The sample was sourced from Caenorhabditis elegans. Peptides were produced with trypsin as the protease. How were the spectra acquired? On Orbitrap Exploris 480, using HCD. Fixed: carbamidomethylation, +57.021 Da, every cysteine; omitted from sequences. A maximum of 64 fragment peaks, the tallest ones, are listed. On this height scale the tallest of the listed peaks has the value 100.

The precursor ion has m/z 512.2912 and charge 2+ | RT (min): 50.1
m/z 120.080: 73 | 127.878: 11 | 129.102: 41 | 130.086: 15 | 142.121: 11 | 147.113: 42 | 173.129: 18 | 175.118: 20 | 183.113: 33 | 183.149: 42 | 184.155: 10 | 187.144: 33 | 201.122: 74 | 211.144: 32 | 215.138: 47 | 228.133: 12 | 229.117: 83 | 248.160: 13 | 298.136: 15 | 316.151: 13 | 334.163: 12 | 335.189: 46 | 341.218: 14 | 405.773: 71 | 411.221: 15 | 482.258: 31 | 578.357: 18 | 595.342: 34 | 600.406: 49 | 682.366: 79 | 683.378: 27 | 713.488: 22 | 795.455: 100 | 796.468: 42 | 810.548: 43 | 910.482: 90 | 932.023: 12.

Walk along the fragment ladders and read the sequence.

Neutral mass 1022.568 Da (precursor m/z 512.2912, 2+).

In the y series, reading runs from the C-terminus and begins at water plus a proton (19.018):
y1 147.113: +128.095 = K
y2 248.160: +101.047 = T
y3 335.189: +87.029 = S
y4 482.258: +147.069 = F
y5 595.342: +113.084 = L/I
y6 682.366: +87.024 = S
y7 795.455: +113.089 = L/I
y8 910.482: +115.027 = D
Intact peptide (MH+) less the final y ion: 113.09 = L/I

With a calculated mass of 1022.565 Da, LDLSLFSTK is the matched peptide. Note that the steps do not separate L from I.

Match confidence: high, 99%
Peak assignments: y1 147.113 | y2 248.160 | y3 335.189 | y4 482.258 | y5 595.342 | y6 682.366 | y7 795.455 | y8 910.482 | b2 229.117 | y1-H2O 129.102 | y1-NH3 130.086 | b4-H2O 411.221 | a2 201.122 | int DLS-H2O 298.136 | int DLS 316.151 | imm F 120.080